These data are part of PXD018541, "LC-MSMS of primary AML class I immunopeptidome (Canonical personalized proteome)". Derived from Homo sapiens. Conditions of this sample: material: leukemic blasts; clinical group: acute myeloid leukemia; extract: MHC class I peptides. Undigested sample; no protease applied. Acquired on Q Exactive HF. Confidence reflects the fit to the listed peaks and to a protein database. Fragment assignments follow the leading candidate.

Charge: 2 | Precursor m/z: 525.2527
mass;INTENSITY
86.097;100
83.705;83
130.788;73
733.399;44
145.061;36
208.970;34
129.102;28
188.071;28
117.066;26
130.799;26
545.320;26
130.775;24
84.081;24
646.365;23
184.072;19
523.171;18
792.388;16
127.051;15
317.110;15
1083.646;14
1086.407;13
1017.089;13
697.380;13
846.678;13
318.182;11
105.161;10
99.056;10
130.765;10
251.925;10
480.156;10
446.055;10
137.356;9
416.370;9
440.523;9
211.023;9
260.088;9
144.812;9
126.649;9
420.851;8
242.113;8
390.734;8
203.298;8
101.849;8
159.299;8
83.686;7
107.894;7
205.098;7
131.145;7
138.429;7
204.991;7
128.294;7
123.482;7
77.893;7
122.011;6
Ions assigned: 86.10 Imm-L/I, 117.07 a2, 127.05 b2-H2O, 145.06 b2, 184.07 b3-H2O, 205.10 y1, 260.09 internal SGD, 317.11 b4, 318.18 y2, 545.32 y4, 646.37 y5, 733.40 y6
What it could be:
#1 GSGDSTARIW	very high, 99%
Modified residues: none; Molecular formula: C44H68N14O16; Calculated mass: 1048.4938 Da; Mass error: -2.8 ppm; Bond coverage: 6 of 9; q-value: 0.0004; Order not fixed by the main ion series: G1-S2, G3-D4, A7-R8